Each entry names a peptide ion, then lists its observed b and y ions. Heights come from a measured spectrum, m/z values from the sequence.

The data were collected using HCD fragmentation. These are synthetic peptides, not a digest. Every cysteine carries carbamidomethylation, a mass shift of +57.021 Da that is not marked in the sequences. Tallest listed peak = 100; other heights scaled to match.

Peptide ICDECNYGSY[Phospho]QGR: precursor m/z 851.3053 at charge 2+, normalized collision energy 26
175.119 3 y1
232.140 22 y2
274.122 42 b2
360.199 15 y3
389.149 22 b3
518.192 19 b4
603.229 18 y4
690.261 20 y5
747.282 100 y6
792.265 12 b6
794.763 44 y12^2
910.345 44 y7
955.328 20 b7
1024.388 33 y8
1184.419 32 y9
1313.462 16 y10
1428.489 53 y11

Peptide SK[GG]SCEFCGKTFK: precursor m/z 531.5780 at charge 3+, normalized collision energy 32
147.113 32 y1
294.181 10 y2
330.177 16 b2
370.692 6 y6^2
395.229 15 y3
417.209 9 b3
444.226 14 y7^2
523.324 4 y4
580.345 42 y5
588.762 18 y9^2
632.278 100 y10^2
706.282 20 b5
740.376 60 y6
753.347 6 y11^2
887.444 34 y7
1016.487 19 y8

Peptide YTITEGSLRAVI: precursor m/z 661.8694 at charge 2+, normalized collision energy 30
132.102 9 y1
231.170 5 y2
265.118 47 b2
458.309 5 y4
479.250 8 b4
511.269 9 b9^2
546.788 9 b10^2
571.393 5 y5
658.425 9 y6
715.446 55 y7
844.489 48 y8
945.536 100 y9
1021.531 3 b9
1058.620 41 y10
1092.568 7 b10
1159.668 8 y11
1191.637 4 b11